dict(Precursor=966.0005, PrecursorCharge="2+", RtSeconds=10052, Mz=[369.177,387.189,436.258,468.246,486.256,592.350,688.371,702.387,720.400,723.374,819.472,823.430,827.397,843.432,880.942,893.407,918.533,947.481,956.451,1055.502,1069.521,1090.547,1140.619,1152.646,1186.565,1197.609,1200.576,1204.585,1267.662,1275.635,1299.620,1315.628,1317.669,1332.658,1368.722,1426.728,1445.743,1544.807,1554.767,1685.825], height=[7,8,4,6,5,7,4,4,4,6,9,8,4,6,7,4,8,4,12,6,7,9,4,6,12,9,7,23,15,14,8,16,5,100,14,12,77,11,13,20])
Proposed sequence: AVDTVLGANAERVEEMVK - 99%
Monoisotopic mass: 1929.9830 Da
Mass error: +1.8 ppm
Matched intensity: 67%
Backbone bonds with an ion: 11 of 17
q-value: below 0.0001
From protein: Thioredoxin (BN1205_013920, A0A0F7UN03)
Location: 86-103
Organism: Toxoplasma gondii
Measured neutral mass: 1929.986 Da
Explained peaks: 369.177 -> b4-H2O, 387.189 -> b4, 468.246 -> b5-H2O, 486.256 -> b5, 723.374 -> y13++, 823.430 -> y15++, 880.942 -> y16++, 1090.547 -> y9, 1197.609 -> b12, 1204.585 -> y10, 1275.635 -> y11, 1315.628 -> y12-NH3, 1332.658 -> y12, 1445.743 -> y13, 1544.807 -> y14, 1554.767 -> b15, 1685.825 -> b16
Another precursor seems to contribute: VTGGSYTDSFVVQGVAFAK [z=2] - 436.258 -> y4, 720.400 -> y7, 819.472 -> y8, 1152.646 -> y11, 1267.662 -> y12, 1368.722 -> y13

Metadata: Species listed for the study: Homo sapiens and Toxoplasma gondii RH. Sample conditions: strain: RH AP2XII-1 mAID / AP2XI-2 mAID; material: infected human foreskin fibroblast cells; genotype: AP2XII-1 and AP2XI-2 conditional double knockdown (auxin-inducible degron); treatment: indole-3-acetic acid (AP2 depletion); time: 48 h; medium: DMEM with 10% fetal bovine serum. The digest was prepared with trypsin. Which instrument? Q Exactive HF.